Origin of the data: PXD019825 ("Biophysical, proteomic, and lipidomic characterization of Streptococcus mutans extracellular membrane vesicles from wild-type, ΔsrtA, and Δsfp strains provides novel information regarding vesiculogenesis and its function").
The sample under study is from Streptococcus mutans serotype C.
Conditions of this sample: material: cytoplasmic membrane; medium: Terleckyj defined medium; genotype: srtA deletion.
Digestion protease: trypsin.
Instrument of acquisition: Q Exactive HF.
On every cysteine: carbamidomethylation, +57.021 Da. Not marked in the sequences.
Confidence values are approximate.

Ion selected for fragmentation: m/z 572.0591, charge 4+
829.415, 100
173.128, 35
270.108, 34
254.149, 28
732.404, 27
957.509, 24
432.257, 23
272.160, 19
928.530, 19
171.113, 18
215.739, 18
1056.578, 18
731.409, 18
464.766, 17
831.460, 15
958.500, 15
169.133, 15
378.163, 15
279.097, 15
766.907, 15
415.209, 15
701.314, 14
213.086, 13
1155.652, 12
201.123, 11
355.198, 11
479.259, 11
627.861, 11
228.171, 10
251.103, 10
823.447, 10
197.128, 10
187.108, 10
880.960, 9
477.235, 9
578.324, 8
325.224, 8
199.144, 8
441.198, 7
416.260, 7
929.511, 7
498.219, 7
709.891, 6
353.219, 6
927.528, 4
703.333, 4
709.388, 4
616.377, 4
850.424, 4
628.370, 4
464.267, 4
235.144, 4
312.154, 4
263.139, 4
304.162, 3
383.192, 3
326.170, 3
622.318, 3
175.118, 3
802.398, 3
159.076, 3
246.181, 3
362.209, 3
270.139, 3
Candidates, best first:
1. GLTVGPDIDYVVVKPANDERK (confidence 99%)
Molecular formula: C101H165N27O33 | Precursor error: +0.4 ppm | Share of listed intensity explained: 70% | Bonds covered: 12 of 20 | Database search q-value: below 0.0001 | Protein match: Isoleucine--tRNA ligase (ileS, Q8DVD3) | Neutral mass: 2284.207 Da | Order not fixed by the main ion series: G1-L2, V4-P6, P15-D18, E19-K21
Identified fragments:
b2 171.113
TV-CO internal 173.128
VV internal 199.144
TV internal 201.123
PD internal 213.086
VK internal 228.171
YV-CO internal 235.144
DY-CO internal 251.103
b3-H2O 254.149
YV internal 263.139
GPD internal 270.108
b3 272.160
DY internal 279.097
VKP internal 325.224
PDI internal 326.170
b4-H2O 353.219
TVGP internal 355.198
YVV internal 362.209
DYV internal 378.163
GPDI internal 383.192
y7 2+ 415.209
y3 432.257
PDID internal 441.198
DYVV internal 477.235
y8 2+ 479.259
y10 2+ 578.324
b7-H2O 622.318
y11 2+ 627.861
PDIDYV internal 703.333
y12 2+ 709.388
y12 2+ iso1 709.891
y13 2+ 766.907
y14 2+ 823.447
y7 829.415
b9-H2O 850.424
y15 2+ 880.960
y8 957.509
y9 1056.578
y10 1155.652
Looks chimeric with: DVPVDSIAIGR/2 at m/z 571.32, with y1 175.118, b3 312.154, y4 416.260, y6 616.377, y9 927.528